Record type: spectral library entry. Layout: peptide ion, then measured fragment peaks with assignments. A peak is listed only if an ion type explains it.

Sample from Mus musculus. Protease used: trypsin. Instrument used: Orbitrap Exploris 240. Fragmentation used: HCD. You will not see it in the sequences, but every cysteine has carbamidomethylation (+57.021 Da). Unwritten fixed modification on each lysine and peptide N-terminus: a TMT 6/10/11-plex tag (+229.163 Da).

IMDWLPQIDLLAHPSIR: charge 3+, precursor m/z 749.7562
	110.071(21) (Imm-H)
	159.091(16) (Imm-W)
	175.119(11) (y1)
	181.108(3) (internal-AH-CO)
	198.123(10) (internal-PQ-CO)
	201.123(3) (internal-SI)
	209.103(3) (internal-AH)
	226.118(43) (internal-PQ)
	229.118(4) (internal-ID)
	230.170(13) (cleaved tag)
	235.119(4) (internal-HP)
	305.177(4) (y5(2+))
	315.259(4) (a1)
	339.202(6) (internal-LPQ)
	342.202(3) (internal-IDL)
	343.254(9) (b1)
	357.177(2) (internal-QID)
	375.234(2) (y3)
	454.229(25) (internal-PQID)
	455.261(11) (y4-NH3)
	472.287(39) (y4)
	474.294(10) (b2)
	567.313(5) (internal-PQIDL)
	589.321(100) (b3)
	609.346(20) (y5)
	623.352(2) (y11-NH3(2+))
	680.383(37) (y6)
	747.405(15) (a4)
	775.400(72) (b4)
	793.467(24) (y7)
	860.491(12) (a5)
	888.485(80) (b5)
	906.551(26) (y8)
	1004.555(3) (y9-NH3)
	1021.578(33) (y9)
	1085.607(2) (a7)
	1113.595(7) (b7)
	1134.663(17) (y10)
	1245.696(5) (y11-NH3)
	1262.718(5) (y11)
	1341.702(4) (b9)
	1359.773(21) (y12)
Probability: 0.99